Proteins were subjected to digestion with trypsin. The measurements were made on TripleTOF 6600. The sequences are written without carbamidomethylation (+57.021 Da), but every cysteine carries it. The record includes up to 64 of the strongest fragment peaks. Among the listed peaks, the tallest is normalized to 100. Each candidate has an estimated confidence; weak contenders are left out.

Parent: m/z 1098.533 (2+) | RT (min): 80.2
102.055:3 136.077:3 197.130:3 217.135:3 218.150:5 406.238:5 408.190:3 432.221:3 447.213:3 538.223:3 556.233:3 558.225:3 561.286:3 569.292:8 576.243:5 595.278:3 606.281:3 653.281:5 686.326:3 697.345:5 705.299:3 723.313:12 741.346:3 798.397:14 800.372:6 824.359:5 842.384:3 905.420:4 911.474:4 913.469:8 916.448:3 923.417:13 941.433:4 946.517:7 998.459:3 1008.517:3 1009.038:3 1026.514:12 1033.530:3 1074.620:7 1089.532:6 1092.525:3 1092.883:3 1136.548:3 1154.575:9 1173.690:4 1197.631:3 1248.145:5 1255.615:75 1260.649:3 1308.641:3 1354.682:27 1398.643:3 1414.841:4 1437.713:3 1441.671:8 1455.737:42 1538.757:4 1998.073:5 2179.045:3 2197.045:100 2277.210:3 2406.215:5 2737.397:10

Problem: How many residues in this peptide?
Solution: The peptide is 21 residues long.

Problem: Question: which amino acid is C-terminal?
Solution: K (lysine).

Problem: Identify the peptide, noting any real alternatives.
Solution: GSGAYGTFTVTQDITQYTSAK (strong)

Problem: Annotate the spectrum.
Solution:
218.150	y2
569.292	y5
697.345	y6
798.397	y7
911.474	y8
1026.514	y9
1154.575	y10
1255.615	y11
1354.682	y12
1455.737	y13
842.384	b9
941.433	b10
1398.643	b14
1008.517	y9-H2O
1136.548	y10-H2O
1437.713	y13-H2O
576.243	b7-H2O
723.313	b8-H2O
824.359	b9-H2O
923.417	b10-H2O
1089.532	precursor-H2O++
136.077	Imm-Y